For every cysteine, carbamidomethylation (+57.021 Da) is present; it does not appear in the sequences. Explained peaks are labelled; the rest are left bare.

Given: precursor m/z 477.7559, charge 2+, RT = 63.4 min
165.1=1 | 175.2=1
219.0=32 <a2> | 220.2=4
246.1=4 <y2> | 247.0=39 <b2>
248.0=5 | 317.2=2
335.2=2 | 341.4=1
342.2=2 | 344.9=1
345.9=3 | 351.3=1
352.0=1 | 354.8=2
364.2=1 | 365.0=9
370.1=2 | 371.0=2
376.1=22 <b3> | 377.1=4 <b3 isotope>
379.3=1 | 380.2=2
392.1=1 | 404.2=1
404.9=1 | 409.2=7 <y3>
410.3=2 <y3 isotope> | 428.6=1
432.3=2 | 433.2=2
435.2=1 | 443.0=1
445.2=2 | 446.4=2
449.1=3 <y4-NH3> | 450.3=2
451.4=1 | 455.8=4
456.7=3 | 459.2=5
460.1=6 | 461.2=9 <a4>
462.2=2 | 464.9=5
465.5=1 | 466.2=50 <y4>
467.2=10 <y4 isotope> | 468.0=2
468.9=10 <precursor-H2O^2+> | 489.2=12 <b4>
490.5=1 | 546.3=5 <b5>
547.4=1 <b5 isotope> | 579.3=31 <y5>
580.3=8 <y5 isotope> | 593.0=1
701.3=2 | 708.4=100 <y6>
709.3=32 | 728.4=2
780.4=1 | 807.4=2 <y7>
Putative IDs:
- FVELGYAR [0.99]
Chemical formula: C45H67N11O12
Theoretical neutral mass: 953.4971 Da
Precursor error: +0.2 ppm
Share of listed intensity explained: 73%
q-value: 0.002
Source protein: M3 family oligoendopeptidase (HNR31_001020, A0A7V9Z563)
Residues: 215-222
Observed mass: 953.497 Da
Peptide ends: one end was not made by the enzyme
Order not fixed by the main ion series: A7-R8

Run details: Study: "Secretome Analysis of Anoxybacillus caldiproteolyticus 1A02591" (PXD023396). Source species: Thermaerobacillus caldiproteolyticus. Experimental condition: strain: 1A02591; material: culture supernatant (secretome); medium: casein medium (0.3% casein, 0.2% yeast extract, artificial seawater, pH 7.5); time: 12 h growth at 55°C; extract: TCA/acetone precipitated proteins, trypsin digest; genome: JAEILW000000000. Protein cleavage by trypsin. Instrument: LTQ Orbitrap Elite; fragmentation: CID. MS2 resolution: low (0.5 m/z tolerance).